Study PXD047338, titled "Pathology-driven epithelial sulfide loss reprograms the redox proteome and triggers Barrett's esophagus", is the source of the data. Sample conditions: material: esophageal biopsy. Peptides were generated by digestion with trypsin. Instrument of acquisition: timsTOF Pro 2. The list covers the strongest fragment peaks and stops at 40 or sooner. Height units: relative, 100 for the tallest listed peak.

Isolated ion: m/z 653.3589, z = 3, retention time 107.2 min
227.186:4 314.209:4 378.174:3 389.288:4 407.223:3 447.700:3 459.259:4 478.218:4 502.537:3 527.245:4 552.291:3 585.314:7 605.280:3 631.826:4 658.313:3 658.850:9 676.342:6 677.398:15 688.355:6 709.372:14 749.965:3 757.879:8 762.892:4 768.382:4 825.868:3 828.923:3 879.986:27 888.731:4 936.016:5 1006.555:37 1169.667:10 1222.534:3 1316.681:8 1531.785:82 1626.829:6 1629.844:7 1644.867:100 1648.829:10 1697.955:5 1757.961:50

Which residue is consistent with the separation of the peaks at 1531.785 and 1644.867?
Measured gap 113.082 versus residue mass 113.084: a match to leucine or isoleucine (L/I).

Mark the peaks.
677.398 → y5
1006.555 → y8 +SNK
585.314 → y9^2+ +Y
1316.681 → y10 +F
658.850 → y10^2+
709.372 → y11^2+ +T
1531.785 → y12 +N
1644.867 → y13 +I
1757.961 → y14 +I
936.016 → y15^2+ +L
314.209 → b3 +SLI
757.879 → y12-NH3^2+
1626.829 → y13-H2O

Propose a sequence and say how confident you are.
SLIINTFYSNKEIFLR (very strong, 99%)